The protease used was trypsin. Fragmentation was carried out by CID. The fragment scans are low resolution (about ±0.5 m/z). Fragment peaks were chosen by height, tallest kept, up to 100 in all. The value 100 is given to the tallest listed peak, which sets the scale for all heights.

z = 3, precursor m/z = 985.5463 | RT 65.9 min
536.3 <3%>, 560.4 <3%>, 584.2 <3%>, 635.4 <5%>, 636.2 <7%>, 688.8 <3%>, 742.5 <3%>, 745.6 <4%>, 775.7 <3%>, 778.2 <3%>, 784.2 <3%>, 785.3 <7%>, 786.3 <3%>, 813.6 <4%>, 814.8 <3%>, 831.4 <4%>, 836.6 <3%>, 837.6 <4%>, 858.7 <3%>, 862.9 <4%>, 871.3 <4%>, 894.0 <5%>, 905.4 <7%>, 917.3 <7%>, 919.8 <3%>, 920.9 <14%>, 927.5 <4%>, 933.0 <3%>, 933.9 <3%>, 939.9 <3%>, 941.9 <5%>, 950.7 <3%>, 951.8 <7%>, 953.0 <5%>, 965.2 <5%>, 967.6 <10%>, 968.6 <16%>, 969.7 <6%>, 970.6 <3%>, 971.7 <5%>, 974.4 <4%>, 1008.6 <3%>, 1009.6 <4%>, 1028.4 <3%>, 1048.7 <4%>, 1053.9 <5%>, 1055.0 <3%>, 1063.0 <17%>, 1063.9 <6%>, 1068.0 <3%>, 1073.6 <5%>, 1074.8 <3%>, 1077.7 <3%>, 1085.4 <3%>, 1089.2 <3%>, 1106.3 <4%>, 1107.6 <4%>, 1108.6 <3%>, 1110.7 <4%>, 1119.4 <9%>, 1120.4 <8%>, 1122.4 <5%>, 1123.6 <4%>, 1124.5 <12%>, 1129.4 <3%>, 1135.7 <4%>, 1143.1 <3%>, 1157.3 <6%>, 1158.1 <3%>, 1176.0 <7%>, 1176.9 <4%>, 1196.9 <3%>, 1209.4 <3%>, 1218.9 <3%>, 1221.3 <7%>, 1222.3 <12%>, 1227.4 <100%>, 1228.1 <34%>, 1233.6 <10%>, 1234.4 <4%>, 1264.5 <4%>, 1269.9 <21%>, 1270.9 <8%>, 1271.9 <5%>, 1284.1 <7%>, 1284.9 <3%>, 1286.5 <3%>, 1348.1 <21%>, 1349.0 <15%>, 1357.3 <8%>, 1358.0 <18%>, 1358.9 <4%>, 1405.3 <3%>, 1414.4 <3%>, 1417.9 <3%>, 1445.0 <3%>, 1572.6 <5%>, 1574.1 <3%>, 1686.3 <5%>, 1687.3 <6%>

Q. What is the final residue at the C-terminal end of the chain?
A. Lysine (K)

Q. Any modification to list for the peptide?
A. Modifications to report: none.

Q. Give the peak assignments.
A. 560.4 y5 | 745.6 y7 | 1073.6 y10 | 1269.9 y12 | 1063.0 y20^2+ | 1119.4 y21^2+ | 1357.3 y25^2+ | 831.4 b7 | 968.6 y9-H2O | 1233.6 y23^2+ or b23^2+ | 1348.1 b25^2+ or y25-H2O^2+ | 969.7 y9-H2O isotope | 1074.8 y10 isotope | 1270.9 y12 isotope

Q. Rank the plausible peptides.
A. {"LQFTDILGTIKNVEIPVSQLGKALDNK": "confident, 99%"}

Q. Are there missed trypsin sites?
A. The sequence shows 2: after K11 and K22.

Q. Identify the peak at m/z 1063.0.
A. That's y20^2+ at m/z 1063.0, in other words the last 20 residues (GTIKNVEIPVSQLGKALDNK), charge 2+.

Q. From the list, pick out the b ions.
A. b7.

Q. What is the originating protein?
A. Glutamine synthetase (glnA, P12425), residues 23 to 49.